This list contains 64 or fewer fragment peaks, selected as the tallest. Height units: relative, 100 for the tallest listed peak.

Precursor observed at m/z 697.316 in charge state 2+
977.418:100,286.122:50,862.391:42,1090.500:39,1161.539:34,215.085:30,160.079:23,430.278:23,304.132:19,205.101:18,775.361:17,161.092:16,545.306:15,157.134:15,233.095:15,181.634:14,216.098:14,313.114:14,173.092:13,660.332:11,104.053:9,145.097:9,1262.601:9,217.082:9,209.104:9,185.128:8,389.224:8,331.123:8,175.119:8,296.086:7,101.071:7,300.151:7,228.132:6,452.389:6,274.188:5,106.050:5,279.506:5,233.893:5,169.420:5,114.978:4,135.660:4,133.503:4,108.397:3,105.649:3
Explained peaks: y1 175.119, y2 274.188, y4 430.278, y5 545.306, y6 660.332, y7 775.361, y8 862.391, y9 977.418, y10 1090.500, y11 1161.539, y12 1262.601, b2 233.095, b3 304.132, b2-H2O 215.085, b3-H2O 286.122, a2 205.101, internal TA-CO 145.097, internal AI-CO 157.134, internal TA 173.092, internal AI 185.128, immonium M 104.053
Assignment: MTAIDSDDDGVVR [0.99]
Modifications: none
Calculated mass: 1392.6191 Da
Intensity explained: 73%
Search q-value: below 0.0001
Residues the ladder does not order: G10-V11

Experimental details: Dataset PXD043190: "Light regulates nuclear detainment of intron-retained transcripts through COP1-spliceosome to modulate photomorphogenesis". Sample from Arabidopsis thaliana. Sample conditions: genotype: DCS1 overexpression (YFP tag); treatment: immunoprecipitation bait DCS1 (YFP tag). The protease used was trypsin. Mass spectrometer Orbitrap Fusion, fragmentation HCD.